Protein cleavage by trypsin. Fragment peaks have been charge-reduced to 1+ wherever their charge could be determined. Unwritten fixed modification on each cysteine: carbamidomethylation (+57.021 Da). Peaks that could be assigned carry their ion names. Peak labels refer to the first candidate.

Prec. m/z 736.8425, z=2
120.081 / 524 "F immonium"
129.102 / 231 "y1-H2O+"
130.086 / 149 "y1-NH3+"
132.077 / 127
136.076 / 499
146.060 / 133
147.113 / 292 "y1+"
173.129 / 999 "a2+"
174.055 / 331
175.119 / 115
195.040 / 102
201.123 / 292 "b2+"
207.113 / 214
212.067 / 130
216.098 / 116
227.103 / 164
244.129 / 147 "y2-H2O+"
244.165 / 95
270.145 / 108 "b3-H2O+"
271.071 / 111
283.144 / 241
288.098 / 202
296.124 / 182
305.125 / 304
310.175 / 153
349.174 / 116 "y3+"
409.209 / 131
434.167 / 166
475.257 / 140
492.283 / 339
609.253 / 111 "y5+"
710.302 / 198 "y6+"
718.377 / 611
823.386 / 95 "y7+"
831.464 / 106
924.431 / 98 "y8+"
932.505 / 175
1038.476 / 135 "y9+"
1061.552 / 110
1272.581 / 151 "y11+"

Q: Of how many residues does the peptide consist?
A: 13 residues long.

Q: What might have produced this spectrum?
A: SISFNTLTMESDK
ID confidence: very likely, 90%

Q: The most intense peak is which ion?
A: That's a2+ at m/z 173.129, in other words the first 2 residues (SI), charge 1+, minus CO.